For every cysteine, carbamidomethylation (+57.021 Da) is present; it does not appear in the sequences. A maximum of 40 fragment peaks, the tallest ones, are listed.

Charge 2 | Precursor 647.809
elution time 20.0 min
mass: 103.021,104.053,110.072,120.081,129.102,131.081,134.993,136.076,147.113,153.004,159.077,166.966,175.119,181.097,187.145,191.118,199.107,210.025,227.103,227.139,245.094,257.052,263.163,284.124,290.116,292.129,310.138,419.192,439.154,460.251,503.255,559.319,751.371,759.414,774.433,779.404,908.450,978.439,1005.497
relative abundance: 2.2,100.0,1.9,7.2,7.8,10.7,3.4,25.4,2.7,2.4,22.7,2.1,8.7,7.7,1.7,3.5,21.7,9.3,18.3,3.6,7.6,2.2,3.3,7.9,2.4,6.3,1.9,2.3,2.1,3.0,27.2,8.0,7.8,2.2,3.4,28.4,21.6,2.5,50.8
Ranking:
1. SAMPEGYVQER(+28.03) | 35%
Precursor neutral mass: 1293.603 Da
Peak annotations: 104.053 = immonium M, 131.081 = a(2), 136.076 = immonium Y, 159.077 = b(2), 199.107 = int(PE-CO), 227.103 = int(PE), 284.124 = int(PEG), 290.116 = b(3), 460.251 = y(3), 503.255 = y(8)(2+), 559.319 = y(4), 779.404 = y(6), 908.450 = y(7), 1005.497 = y(8)

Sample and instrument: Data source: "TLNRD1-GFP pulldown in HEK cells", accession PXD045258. The sample was prepared from Homo sapiens. Conditions of this sample: strain: HEK293T; material: cell lysate; genotype: transient expression of GFP-TLNRD1; treatment: GFP-TLNRD1 bait; medium: DMEM with 10% fetal bovine serum; extract: GFP-Trap pulldown. The enzyme used for digestion was trypsin. Mass spectrometer: Orbitrap Fusion Lumos. Fragmentation method: HCD.